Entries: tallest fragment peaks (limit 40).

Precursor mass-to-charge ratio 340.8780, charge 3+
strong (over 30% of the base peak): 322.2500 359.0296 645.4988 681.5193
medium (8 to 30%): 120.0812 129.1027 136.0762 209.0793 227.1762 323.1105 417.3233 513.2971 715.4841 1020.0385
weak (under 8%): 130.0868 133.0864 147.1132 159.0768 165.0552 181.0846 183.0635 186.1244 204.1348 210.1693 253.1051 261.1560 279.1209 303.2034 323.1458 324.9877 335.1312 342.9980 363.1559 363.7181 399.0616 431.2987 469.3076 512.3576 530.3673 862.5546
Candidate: GTFGKVKVGK - 0.90
Modified residues: none
Molecular formula: C47H81N13O12
Precursor mass error: -0.6 ppm
Share of listed intensity explained: 19%
Cleavages seen: 7 of 9
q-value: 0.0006
Protein: 5'-AMP-activated protein kinase catalytic subunit alpha-1 (PRKAA1, Q13131)
Position in protein: 36-45
Marked peaks:
mz,ion
147.11,y1
204.13,y2
303.20,y3
431.30,y4
530.37,y5
715.48,y7
862.55,y8
159.08,b2
129.10,y1-H2O
130.09,y1-NH3
186.12,y2-H2O
120.08,imm F

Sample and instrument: The sample comes from Homo sapiens. Sample conditions: material: lung tumor tissue; clinical group: non-small cell lung carcinoma; extract: MHC class I immunoprecipitation (W6/32), eluted peptides. Enzyme field: none; sample not digested. Data acquired on orbitrap.